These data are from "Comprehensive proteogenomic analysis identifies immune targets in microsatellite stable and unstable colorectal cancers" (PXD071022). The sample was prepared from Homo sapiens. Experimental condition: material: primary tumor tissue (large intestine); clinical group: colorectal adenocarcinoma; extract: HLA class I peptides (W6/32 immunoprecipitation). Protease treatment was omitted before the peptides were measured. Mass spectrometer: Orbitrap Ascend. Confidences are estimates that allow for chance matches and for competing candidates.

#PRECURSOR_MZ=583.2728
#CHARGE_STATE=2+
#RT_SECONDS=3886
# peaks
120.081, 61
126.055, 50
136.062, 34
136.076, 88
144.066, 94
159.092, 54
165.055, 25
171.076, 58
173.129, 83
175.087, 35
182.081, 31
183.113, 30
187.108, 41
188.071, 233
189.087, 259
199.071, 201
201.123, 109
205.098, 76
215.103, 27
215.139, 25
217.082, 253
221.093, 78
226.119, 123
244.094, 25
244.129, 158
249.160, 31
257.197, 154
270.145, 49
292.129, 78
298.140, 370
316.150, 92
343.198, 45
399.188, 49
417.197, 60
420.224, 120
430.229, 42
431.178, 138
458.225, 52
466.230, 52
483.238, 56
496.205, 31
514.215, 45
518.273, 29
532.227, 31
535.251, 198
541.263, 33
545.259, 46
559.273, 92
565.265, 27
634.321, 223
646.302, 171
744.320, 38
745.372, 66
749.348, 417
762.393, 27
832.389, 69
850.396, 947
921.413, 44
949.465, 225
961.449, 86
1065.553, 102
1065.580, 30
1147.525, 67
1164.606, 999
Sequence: DTVTDVDKSW - very strong
PTMs: none; Molecular formula: C50H76N12O20; Monoisotopic mass: 1164.5299 Da; Precursor mass error: +1.0 ppm; Explained intensity: 60%; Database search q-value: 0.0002; From protein: GPI-anchor transamidase component PIGT (PIGT, Q969N2); Precursor neutral mass: 1164.531 Da; Stretches of unproven order: D1-T2
Fragment matches:
205.098: y1
292.129: y2
420.224: y3
535.251: y4
634.321: y5
749.348: y6
850.396: y7
949.465: y8
217.082: b2
316.150: b3
417.197: b4
532.227: b5
961.449: b9
832.389: y7-H2O
466.230: y8-H2O++
199.071: b2-H2O
298.140: b3-H2O
399.188: b4-H2O
514.215: b5-H2O
189.087: a2
173.129: internal TV-CO
183.113: internal TV-H2O
187.108: internal DV-CO
201.123: internal TV
215.103: internal DV
244.129: internal DK
343.198: internal VDK
430.229: internal VDKS
431.178: internal TDVD
458.225: internal DVDK
159.092: Imm-W